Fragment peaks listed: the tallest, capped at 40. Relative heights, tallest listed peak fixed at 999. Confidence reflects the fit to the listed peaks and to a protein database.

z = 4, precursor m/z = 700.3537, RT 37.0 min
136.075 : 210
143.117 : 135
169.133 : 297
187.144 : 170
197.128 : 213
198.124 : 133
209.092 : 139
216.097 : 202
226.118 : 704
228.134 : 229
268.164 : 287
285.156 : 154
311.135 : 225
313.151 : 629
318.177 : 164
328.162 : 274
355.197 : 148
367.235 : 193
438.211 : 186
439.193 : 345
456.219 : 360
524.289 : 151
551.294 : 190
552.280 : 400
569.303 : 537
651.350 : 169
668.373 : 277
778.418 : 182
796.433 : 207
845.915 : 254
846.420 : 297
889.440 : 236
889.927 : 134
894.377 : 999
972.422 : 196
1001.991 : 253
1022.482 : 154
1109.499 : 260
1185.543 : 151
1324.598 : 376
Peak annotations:
318.177 y3
894.377 y8
1022.482 y9
1109.499 y10
1324.598 y12
845.915 y16^2
889.440 y17^2
1001.991 y19^2
328.162 b3
456.219 b4
569.303 b5
668.373 b6
796.433 b7
311.135 b3-17
438.211 b4-18
439.193 b4-17
551.294 b5-18
552.280 b5-17
651.350 b6-17
778.418 b7-18
169.133 PV-28 internal
197.128 PV internal
198.124 QP-28 internal
216.097 QS internal
226.118 QP internal
228.134 VQ internal
268.164 PVA internal
313.151 PQS internal
355.197 SPVA internal
367.235 PVAV internal
846.420 y16^2 iso1
ID: QAQQIVQPQSPVAVSQSKPGC[Carbamidomethyl]FDNGK (90%)
PTMs: carbamidomethylation on C21; Elemental formula: C119H192N36O40S; Mass error: +1.4 ppm; Matched intensity: 87%; Backbone bonds with an ion: 12 of 25; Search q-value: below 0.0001; Source protein: Fibronectin (Fn1, P11276); Location: 33-58; Organism: Mus musculus; Measured neutral mass: 2797.386 Da; Residues the ladder does not order: Q1-Q3, P8-Q9, P11-V14, S15-Q16, P19-D23, N24-K26

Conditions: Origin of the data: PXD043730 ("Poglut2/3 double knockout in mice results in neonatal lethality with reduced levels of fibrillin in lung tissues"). The biological material was derived from Mus musculus. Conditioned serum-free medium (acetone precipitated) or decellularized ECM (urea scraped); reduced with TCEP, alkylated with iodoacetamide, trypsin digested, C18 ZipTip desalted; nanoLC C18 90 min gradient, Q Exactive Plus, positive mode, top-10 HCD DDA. The peptides result from digestion with trypsin. Ions fragmented via HCD.